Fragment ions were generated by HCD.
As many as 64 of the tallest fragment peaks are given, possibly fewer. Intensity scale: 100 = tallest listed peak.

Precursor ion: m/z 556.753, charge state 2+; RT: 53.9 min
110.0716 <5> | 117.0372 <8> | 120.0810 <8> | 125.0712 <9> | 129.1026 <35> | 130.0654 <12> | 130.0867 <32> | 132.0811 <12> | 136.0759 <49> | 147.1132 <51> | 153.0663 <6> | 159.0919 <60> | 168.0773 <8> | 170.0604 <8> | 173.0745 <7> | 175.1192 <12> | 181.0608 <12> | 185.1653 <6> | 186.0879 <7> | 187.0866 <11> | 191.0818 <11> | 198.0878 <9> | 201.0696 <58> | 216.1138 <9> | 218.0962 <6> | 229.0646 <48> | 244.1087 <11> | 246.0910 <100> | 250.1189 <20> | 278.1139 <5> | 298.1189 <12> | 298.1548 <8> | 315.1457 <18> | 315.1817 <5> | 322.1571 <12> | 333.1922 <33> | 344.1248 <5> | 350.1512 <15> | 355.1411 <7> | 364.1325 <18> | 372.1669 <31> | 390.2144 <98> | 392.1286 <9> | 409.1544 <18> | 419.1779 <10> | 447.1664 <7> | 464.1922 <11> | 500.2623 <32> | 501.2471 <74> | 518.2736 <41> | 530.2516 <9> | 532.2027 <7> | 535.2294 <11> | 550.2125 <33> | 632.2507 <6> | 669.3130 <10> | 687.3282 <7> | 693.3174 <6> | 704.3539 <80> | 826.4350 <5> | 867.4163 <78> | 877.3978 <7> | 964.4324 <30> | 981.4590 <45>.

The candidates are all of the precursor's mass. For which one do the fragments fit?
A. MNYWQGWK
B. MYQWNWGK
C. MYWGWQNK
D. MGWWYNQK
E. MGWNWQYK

MNYWQGWK, labeled A. Matching the b and y ions to the spectrum gives 9 for A, 3 for B, 2 for C, 2 for D and 2 for E.

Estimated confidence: almost certain, 99%
Identified fragments: [(147.1132, "y1+"), (333.1922, "y2+"), (390.2144, "y3+"), (518.2736, "y4+"), (704.3539, "y5+"), (867.4163, "y6+"), (981.4590, "y7+"), (246.0910, "b2+"), (409.1544, "b3+"), (129.1026, "y1-H2O+"), (130.0867, "y1-NH3+"), (315.1817, "y2-H2O+"), (500.2623, "y4-H2O+"), (501.2471, "y4-NH3+"), (687.3282, "y5-NH3+"), (964.4324, "y7-NH3+"), (229.0646, "b2-NH3+"), (392.1286, "b3-NH3+"), (218.0962, "a2+"), (186.0879, "QG internal"), (216.1138, "GW-CO internal"), (244.1087, "GW internal"), (250.1189, "NY-CO internal"), (278.1139, "NY internal"), (315.1457, "WQ internal"), (322.1571, "YW-CO internal"), (350.1512, "YW internal"), (372.1669, "WQG internal"), (464.1922, "NYW internal"), (535.2294, "YWQG internal"), (136.0759, "immonium Y"), (159.0919, "immonium W")]